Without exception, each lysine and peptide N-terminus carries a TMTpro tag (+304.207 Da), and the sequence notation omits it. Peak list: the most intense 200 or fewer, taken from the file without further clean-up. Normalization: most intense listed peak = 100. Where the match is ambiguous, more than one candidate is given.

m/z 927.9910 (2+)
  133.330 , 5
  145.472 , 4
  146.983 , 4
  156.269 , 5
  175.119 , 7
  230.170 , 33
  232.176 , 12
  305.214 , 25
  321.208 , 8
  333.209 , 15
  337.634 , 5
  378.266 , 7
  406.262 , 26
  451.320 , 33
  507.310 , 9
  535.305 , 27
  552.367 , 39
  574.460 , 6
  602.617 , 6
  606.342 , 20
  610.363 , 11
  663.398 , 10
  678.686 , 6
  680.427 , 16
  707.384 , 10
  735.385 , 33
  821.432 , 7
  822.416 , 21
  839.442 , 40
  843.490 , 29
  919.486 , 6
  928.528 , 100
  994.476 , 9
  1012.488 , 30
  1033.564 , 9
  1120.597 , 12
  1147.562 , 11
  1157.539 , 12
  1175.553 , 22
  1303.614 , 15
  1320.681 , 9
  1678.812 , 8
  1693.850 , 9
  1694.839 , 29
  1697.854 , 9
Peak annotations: 305.214 intact tag | 378.266 a1 | 406.262 b1 | 451.320 y1 | 507.310 a2 | 535.305 b2 | 552.367 y2 | 606.342 b3 | 663.398 y3-NH3 | 680.427 y3 | 735.385 b4 | 822.416 b5 | 843.490 y4 | 994.476 b6-H2O | 1012.488 b6 | 1033.564 y5 | 1120.597 y6 | 1147.562 a7 | 1157.539 b7-H2O | 1175.553 b7 | 1303.614 b8 | 1320.681 y8
Hits:
- TEAESW[+3.9949]YQTK [good]
Modified residues: oxidation to kynurenine on W6; Calculated mass: 1853.9656 Da; Precursor error: +1.0 ppm; Bond coverage: 9 of 9; Order not shown by the fragments: none

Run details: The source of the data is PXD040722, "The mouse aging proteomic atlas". Material from Mus musculus was analysed. The protease used was trypsin. Source instrument: Orbitrap Fusion Lumos.